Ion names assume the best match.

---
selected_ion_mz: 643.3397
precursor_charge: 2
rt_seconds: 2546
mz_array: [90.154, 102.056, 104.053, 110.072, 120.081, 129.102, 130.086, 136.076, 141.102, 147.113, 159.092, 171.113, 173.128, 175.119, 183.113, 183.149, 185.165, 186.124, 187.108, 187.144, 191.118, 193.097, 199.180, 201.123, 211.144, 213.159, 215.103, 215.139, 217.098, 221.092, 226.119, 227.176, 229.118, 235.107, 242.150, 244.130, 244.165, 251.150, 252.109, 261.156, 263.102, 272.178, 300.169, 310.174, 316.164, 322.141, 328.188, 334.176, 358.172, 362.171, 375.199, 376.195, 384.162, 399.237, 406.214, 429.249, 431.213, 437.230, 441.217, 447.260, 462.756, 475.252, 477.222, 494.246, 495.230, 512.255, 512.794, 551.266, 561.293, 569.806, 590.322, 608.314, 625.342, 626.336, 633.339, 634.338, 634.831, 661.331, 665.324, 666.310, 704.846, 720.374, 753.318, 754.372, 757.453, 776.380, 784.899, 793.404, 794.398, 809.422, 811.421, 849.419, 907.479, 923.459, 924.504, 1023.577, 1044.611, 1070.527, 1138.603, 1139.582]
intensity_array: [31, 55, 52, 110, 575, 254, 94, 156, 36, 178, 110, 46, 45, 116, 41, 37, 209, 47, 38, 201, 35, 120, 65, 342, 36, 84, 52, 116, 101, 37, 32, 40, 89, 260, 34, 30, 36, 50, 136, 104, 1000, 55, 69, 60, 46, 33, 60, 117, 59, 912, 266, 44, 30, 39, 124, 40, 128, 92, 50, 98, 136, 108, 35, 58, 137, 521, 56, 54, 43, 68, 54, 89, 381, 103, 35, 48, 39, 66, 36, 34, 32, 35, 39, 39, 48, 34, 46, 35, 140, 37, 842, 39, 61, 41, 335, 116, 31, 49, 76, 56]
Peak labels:
147.113: y1+
261.156: y2+
375.199: y3+
512.255: y4+
625.342: y5+
811.421: y6+
406.214: y6++
924.504: y7+
462.756: y7++
1023.577: y8+
1138.603: y9+
569.806: y9++
263.102: b2+
362.171: b3+
475.252: b4+
661.331: b5+
129.102: y1-H2O+
130.086: y1-NH3+
244.130: y2-NH3+
358.172: y3-NH3+
494.246: y4-H2O+
495.230: y4-NH3+
608.314: y5-NH3+
794.398: y6-NH3+
907.479: y7-NH3+
561.293: y9-NH3++
235.107: a2+
334.176: a3+
447.260: a4+
633.339: a5+
634.338: precursor-H2O++
185.165: internal VI-CO
187.108: internal DV-CO
213.159: internal VI
215.103: internal DV
251.150: internal LH
252.109: internal HN
272.178: internal IW-CO
300.169: internal IW
328.188: internal DVI
399.237: internal VIW
437.230: internal WLH
110.072: immonium H
120.081: immonium F
159.092: immonium W
Sequences that fit: {"FDVIWLHNNK": "very strong"}
Calculated monoisotopic mass: 1284.6615 Da
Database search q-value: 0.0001
Protein match: non-specific serine/threonine protein kinase (PSYICH_LOCUS4557, A0A9P0CR31)
Protein positions: 8739-8748
Taxon: Psylliodes chrysocephalus
Observed mass: 1284.665 Da

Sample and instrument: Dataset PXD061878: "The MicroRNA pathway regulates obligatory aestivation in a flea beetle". The sample was prepared from Psylliodes chrysocephalus. Sample conditions: material: whole body, adult females (pool of 4). Cleaved with trypsin. The mass spectrometer used was Q Exactive, with HCD as the fragmentation method.